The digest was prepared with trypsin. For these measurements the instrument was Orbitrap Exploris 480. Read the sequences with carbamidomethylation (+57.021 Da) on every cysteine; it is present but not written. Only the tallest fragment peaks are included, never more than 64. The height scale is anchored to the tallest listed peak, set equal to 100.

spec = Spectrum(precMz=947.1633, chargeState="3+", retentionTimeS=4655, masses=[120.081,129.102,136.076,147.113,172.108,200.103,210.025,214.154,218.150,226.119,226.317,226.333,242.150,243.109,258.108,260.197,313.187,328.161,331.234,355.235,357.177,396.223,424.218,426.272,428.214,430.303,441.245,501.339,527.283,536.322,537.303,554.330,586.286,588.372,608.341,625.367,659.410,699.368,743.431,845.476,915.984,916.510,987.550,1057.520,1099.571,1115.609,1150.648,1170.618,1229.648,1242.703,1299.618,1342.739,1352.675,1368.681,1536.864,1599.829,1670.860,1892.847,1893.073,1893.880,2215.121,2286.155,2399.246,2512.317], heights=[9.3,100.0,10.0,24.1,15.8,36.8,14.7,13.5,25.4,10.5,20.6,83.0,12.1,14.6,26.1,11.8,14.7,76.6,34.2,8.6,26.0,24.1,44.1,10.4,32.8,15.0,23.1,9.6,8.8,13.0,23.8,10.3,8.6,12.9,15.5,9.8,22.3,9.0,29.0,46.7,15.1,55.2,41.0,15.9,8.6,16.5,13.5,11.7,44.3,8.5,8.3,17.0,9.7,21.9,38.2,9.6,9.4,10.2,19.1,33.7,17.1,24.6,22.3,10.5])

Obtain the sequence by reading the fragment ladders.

Since the precursor at m/z 947.1633 has charge 3+, its neutral mass is 2838.468 Da.

y series from the C-terminal end, starting value H2O + H+ (19.018):
y1 147.113: +128.095 = K
y2 218.150: +71.037 = A
y3 331.234: +113.084 = L/I
y4 430.303: +99.069 = V
y5 501.339: +71.036 = A
y6 588.372: +87.033 = S
y7 659.410: +71.038 = A
y? 845.476: +186.066 = a gap consistent with W, or A + D, or E + G
y? 916.510: +71.034 = A
y? 987.550: +71.040 = A
y? 1115.609: +128.059 = Q
y? 1229.648: +114.039 = N
y? 1342.739: +113.091 = L/I
y? 1599.829: +257.090 = a gap consistent with C(+57.02) + P, or E + Q
y? 1670.860: +71.031 = A
y? 2215.121: +544.261 = residues left unassigned
y? 2286.155: +71.034 = A
y? 2399.246: +113.091 = L/I
y? 2512.317: +113.071 = L/I
Last y ion to MH+: 327.16 = residues left unassigned

b series from the N-terminal end, starting value H+ (1.007):
b2 200.103: +199.096 = a gap consistent with A + Q
b3 328.161: +128.058 = Q
b4 441.245: +113.084 = L/I
b5 554.330: +113.085 = L/I
b6 625.367: +71.037 = A

Result: [gap 199.096]QLLA[gap 544.261]A[gap 257.090]LNQAA[gap 186.066]ASAVLAK, incomplete where a mass is shown. L = Leu or Ile.

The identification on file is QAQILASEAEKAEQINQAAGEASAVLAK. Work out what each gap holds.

199.096: QA, 199.096 by calculation
544.261: SEAEK, 544.249 by calculation
257.090: EQ, 257.101 by calculation
186.066: GE, 186.064 by calculation
Total: 2838.472 Da calculated, 2838.468 Da from the precursor.

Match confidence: near certain
Marked peaks: y1-H2O 129.102, b3 328.161, y10 916.510, y9 845.476, y13 1229.648, b4-NH3 424.218, y11 987.550, b2 200.103, y3 331.234, internal EQ 258.108, y2 218.150, y23 2286.155, y1 147.113, b5-NH3 537.303, b4 441.245, y7 659.410, y24 2399.246, y22 2215.121, y14 1342.739, y12 1115.609, a2 172.108, b6-NH3 608.341, y4 430.303, internal AQI 313.187, internal NQ 243.109, internal QI-CO 214.154, b5-H2O 536.322, y6 588.372, internal QI 242.150, y25 2512.317, internal AQIL 426.272, b5 554.330, b6 625.367, b13-NH3 1352.675, y5 501.339, y16 1599.829, y17 1670.860, internal QIL 355.235